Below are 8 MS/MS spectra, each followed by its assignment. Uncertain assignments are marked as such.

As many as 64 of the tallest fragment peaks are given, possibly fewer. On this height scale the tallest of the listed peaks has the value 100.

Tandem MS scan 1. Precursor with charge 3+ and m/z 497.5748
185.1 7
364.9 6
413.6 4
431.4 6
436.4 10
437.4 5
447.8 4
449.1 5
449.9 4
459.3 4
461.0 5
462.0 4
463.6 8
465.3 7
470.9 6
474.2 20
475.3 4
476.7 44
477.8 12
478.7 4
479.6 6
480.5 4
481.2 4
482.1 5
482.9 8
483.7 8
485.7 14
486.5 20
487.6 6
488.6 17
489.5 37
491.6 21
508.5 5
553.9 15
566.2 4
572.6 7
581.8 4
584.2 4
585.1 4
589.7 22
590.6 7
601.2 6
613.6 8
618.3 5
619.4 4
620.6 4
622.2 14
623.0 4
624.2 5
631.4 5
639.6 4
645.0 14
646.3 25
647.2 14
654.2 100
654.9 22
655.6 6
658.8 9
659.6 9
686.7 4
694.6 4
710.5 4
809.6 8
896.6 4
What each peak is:
| m/z | ion |
|---|---|
| 589.7 | y10(2+) |
| 654.2 | y11(2+) |
| 436.4 | y11(3+) |
| 710.5 | y12(2+) |
| 185.1 | b2 |
| 658.8 | b12(2+) |
| 645.0 | y11-18(2+) |
| 474.2 | y7(2+) or y12(3+) |
| 491.6 | precursor-18(3+) |
Putative peptide: ALEGSSDEEELRR
Estimated confidence: 0.40
Close rivals: anything else [0.60]

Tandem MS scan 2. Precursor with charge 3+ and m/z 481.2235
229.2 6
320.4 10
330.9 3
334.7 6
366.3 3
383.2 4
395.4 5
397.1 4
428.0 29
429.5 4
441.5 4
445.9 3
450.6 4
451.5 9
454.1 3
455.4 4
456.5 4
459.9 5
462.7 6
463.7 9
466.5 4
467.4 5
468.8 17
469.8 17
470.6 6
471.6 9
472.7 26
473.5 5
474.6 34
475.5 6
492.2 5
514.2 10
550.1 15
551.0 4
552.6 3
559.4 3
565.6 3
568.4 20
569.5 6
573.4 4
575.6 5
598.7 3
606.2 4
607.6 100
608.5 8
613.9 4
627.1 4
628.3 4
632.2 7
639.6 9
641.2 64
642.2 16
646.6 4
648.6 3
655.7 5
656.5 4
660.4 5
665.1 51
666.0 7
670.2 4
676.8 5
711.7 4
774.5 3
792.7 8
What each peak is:
| m/z | ion |
|---|---|
| 514.2 | y8(2+) |
| 550.1 | y9(2+) |
| 607.6 | y10(2+) |
| 665.1 | y11(2+) |
| 229.2 | b2 |
| 641.2 | b6-18 |
| 642.2 | b6-18 iso1 |
Putative peptide: LDDAEDDVKEHR
Estimated confidence: 0.90
Modifications: none
Calculated mass: 1440.6481 Da

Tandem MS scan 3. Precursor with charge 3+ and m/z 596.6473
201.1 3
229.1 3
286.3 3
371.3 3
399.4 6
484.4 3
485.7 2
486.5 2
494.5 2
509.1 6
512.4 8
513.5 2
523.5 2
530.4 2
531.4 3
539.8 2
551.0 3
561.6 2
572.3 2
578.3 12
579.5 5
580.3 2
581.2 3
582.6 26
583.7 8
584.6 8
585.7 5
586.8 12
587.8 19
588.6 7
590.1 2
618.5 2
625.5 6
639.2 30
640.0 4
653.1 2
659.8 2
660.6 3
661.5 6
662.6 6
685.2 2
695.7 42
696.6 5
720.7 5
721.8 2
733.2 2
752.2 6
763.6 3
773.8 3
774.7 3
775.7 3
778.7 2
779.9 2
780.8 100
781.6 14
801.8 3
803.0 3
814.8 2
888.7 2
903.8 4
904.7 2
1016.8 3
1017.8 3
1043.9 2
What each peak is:
| m/z | ion |
|---|---|
| 618.5 | y5 |
| 509.1 | y8(2+) |
| 582.6 | y9(2+) |
| 639.2 | y10(2+) |
| 695.7 | y11(2+) |
| 752.2 | y12(2+) |
| 780.8 | y13(2+) |
| 229.1 | b2 |
| 399.4 | b4 |
| 512.4 | b5 |
| 625.5 | b6 |
| 494.5 | b5-18 |
| 513.5 | b5 iso1 |
Putative peptide: DIGLLLFPDWDEAKR
Estimated confidence: 0.85
Close rivals: anything else [0.15]
Modifications: none
Calculated mass: 1786.9254 Da

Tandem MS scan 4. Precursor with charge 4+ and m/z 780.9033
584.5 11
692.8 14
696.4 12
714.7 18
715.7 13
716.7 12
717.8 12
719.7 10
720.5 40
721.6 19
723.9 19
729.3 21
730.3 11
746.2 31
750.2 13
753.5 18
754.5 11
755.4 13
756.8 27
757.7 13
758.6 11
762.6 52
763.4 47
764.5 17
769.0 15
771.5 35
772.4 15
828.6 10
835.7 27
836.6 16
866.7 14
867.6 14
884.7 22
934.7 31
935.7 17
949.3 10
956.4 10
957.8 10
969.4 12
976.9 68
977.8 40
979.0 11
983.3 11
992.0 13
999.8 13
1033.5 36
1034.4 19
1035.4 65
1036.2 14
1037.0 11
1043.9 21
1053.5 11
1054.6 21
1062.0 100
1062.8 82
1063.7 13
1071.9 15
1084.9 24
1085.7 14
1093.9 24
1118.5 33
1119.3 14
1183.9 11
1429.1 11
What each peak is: nothing assigned
Putative peptide: unidentified

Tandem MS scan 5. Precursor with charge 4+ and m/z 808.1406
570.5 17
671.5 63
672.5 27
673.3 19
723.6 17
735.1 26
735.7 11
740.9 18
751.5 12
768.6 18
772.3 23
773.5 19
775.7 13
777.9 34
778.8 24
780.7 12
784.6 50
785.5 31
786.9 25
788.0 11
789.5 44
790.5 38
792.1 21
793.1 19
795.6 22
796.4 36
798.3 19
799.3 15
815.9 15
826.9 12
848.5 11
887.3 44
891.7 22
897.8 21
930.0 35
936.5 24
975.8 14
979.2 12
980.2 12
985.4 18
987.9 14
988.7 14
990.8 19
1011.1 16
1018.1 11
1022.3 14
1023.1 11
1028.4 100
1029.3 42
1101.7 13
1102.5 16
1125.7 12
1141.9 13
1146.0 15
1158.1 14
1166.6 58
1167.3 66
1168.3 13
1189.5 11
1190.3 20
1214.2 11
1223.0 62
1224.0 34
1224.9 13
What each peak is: nothing assigned
Putative peptide: no confident match

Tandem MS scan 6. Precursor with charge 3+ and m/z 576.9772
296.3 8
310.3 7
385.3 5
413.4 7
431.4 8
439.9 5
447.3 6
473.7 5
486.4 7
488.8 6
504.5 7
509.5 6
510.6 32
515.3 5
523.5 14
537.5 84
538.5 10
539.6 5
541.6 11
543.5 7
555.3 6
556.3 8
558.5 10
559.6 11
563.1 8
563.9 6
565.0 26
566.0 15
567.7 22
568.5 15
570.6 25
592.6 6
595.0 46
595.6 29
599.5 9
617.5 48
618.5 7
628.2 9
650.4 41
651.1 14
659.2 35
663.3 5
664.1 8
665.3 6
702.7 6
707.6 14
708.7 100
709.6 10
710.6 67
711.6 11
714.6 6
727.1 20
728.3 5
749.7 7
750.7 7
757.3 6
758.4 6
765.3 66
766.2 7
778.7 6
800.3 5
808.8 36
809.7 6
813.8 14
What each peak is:
| m/z | ion |
|---|---|
| 488.8 | y7(2+) |
| 595.0 | y9(2+) |
| 659.2 | y10(2+) |
| 708.7 | y11(2+) |
| 765.3 | y12(2+) |
| 510.6 | y12(3+) |
| 808.8 | y13(2+) |
| 413.4 | b4 |
| 296.3 | b3-18 |
Putative peptide: LSIVQPDDWHLHLR
Estimated confidence: 0.80
Close rivals: anything else [0.20]

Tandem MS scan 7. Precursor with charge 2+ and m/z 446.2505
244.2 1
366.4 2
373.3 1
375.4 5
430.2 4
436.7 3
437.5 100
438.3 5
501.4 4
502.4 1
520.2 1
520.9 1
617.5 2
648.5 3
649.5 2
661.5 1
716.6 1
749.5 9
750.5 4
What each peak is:
| m/z | ion |
|---|---|
| 501.4 | y5 |
| 648.5 | y6 |
| 749.5 | y7 |
| 375.4 | y7(2+) |
| 437.5 | precursor-18(2+) |
| 502.4 | y5 iso1 |
| 649.5 | y6 iso1 |
| 750.5 | y7 iso1 |
Putative peptide: AATFPSGIK
Estimated confidence: 0.45
Close rivals: anything else [0.55]

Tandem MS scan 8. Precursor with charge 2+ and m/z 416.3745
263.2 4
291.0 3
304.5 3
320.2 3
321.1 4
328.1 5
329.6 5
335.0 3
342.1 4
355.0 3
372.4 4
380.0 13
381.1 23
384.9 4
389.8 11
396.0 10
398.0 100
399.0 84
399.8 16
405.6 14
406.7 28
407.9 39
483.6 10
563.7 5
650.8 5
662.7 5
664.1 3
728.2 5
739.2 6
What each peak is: nothing assigned
Putative peptide: none found

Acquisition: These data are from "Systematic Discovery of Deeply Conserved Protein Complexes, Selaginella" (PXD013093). The specimen is from Selaginella moellendorffii. Proteins were proteolysed with trypsin. Mass spectrometer used: Orbitrap Fusion Lumos. Fragment m/z values are accurate only to about 0.5.